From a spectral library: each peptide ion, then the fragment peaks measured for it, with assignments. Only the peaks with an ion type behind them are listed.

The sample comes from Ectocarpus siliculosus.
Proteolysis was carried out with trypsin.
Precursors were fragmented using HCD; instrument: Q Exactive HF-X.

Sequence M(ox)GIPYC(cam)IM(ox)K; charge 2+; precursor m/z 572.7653
84.08 = 75 <imm K-NH3>
86.10 = 999 <imm L/I>
129.10 = 161 <y1-H2O>
130.09 = 66 <y1-NH3>
136.08 = 133 <imm Y>
147.11 = 112 <y1>
205.06 = 337 <b2>
254.15 = 231 <b3-CH4SO>
290.15 = 132 <a3>
294.15 = 62 <y2>
300.14 = 43 <b3-H2O>
318.15 = 576 <b3>
414.19 = 67 <y6²⁺>
421.15 = 158 <int(PYC(cam))>
503.27 = 47 <y4-CH4SO>
534.24 = 67 <int(IPYC(cam))>
567.26 = 67 <y4>
763.38 = 358 <y6-CH4SO>
827.38 = 418 <y6>
Estimated confidence: 99%

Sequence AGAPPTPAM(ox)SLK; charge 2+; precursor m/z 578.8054
84.08 = 128 <imm K-NH3>
86.10 = 303 <imm L/I>
101.07 = 49 <a2>
129.07 = 97 <b2>
129.10 = 324 <y1-H2O>
130.09 = 97 <y1-NH3>
141.10 = 58 <int(AP-CO)>
147.11 = 206 <y1>
169.10 = 65 <int(AP)>
171.11 = 39 <int(PT-CO)>
195.11 = 35 <int(PP)>
199.11 = 50 <int(PT)>
200.10 = 50 <b3>
201.12 = 27 <int(SL)>
226.12 = 64 <int(GAP)>
297.16 = 50 <b4>
430.73 = 114 <y8²⁺>
447.26 = 206 <y9-CH4SO²⁺>
470.25 = 55 <y9-H2O²⁺>
479.26 = 999 <y9²⁺>
662.36 = 103 <y6>
663.35 = 28 <b8>
796.46 = 53 <y8-CH4SO>
860.46 = 182 <y8>
957.51 = 65 <y9>
Estimated confidence: 99%

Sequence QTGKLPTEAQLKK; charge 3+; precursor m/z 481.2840
101.07 = 121 <a1>
102.06 = 292 <imm E>
129.10 = 999 <y1-H2O>
130.09 = 276 <y1-NH3>
147.11 = 474 <y1>
213.09 = 110 <b2-NH3>
275.21 = 101 <y2>
457.77 = 178 <y8²⁺>
475.28 = 401 <precursor-H2O³⁺>
475.61 = 434 <precursor-NH3³⁺>
511.29 = 311 <b5-NH3>
587.39 = 215 <y5>
716.43 = 163 <y6>
817.48 = 115 <y7>
914.53 = 175 <y8>
Estimated confidence: 99%